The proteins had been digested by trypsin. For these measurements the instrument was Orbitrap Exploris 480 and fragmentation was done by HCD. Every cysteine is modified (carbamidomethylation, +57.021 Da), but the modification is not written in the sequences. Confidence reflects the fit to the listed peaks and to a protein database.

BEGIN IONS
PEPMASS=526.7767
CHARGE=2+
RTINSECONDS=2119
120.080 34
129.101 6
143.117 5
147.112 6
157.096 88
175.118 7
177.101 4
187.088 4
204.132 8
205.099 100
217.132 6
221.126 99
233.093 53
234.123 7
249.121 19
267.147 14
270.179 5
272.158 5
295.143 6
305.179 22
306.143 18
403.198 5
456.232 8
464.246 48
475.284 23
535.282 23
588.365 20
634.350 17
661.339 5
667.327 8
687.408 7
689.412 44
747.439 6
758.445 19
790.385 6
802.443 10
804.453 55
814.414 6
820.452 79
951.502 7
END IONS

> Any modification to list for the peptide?
No, nothing to report.

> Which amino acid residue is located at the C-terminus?
Residue: lysine (K).

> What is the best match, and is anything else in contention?
  TMMTLGLTGK [near certain, 99%]

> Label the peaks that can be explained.
129.10 -> y1-18, 147.11 -> y1, 204.13 -> y2, 205.10 -> a2, 233.09 -> b2, 272.16 -> int. TLG, 305.18 -> y3, 403.20 -> int. MTLG, 475.28 -> y5, 588.37 -> y6, 689.41 -> y7, 802.44 -> y8-18, 820.45 -> y8
Probably co-isolated: TFGLVAPGYK, charge 2, m/z 526.79; its peaks: 249.12 -> b2, 306.14 -> b3, 464.25 -> y4, 535.28 -> y5, 634.35 -> y6, 804.45 -> y8